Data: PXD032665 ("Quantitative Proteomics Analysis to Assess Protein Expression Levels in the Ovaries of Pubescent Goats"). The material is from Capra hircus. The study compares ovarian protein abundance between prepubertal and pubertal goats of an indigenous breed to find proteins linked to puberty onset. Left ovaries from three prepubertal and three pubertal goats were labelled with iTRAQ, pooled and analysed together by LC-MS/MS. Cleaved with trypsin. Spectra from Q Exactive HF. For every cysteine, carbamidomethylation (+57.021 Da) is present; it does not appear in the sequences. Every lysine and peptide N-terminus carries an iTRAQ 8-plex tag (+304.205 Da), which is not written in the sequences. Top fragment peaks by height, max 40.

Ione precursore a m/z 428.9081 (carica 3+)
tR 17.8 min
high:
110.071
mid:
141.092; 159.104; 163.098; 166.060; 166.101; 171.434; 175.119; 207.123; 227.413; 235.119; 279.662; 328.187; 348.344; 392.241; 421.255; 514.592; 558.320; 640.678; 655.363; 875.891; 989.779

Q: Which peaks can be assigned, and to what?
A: 175.119 -> y1 +R, 421.255 -> y3 +FV, 558.320 -> y4 +H, 279.662 -> y4++, 655.363 -> y5 +P, 328.187 -> y5++, 392.241 -> b1 +S, 207.123 -> HP-CO internal, 235.119 -> HP internal, 110.071 -> imm. H

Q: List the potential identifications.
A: STHPHFVR
How sure: 0.98
Next best: none in contention

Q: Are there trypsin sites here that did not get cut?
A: No.

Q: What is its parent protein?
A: Myosin-7 (MYH7, A0A452FJ84), residues 664 to 671; the same sequence is also encoded elsewhere (other genes: 20).

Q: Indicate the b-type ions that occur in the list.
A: b1.